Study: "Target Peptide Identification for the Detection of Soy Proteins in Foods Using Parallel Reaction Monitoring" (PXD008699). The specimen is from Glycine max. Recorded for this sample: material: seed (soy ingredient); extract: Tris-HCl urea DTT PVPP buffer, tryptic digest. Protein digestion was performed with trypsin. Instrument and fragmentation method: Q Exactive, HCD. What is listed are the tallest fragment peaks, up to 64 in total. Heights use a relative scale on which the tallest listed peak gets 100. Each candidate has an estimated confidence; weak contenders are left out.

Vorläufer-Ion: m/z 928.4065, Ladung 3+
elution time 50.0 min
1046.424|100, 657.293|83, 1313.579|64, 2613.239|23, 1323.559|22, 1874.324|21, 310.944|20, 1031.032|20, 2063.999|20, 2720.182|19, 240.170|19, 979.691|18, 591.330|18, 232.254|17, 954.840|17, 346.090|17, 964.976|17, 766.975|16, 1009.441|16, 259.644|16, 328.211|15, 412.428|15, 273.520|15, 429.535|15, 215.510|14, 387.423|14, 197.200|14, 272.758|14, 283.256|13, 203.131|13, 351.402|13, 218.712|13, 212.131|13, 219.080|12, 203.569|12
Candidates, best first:
1. YPSYPQSQGWEFPGIGEFQC(+57.02)YDK - tentative, 60%
Neutral mass: 2782.198 Da
Peak labels: [(1046.424, "y8"), (1313.579, "y11"), (657.293, "y11^2+"), (1323.559, "b11")]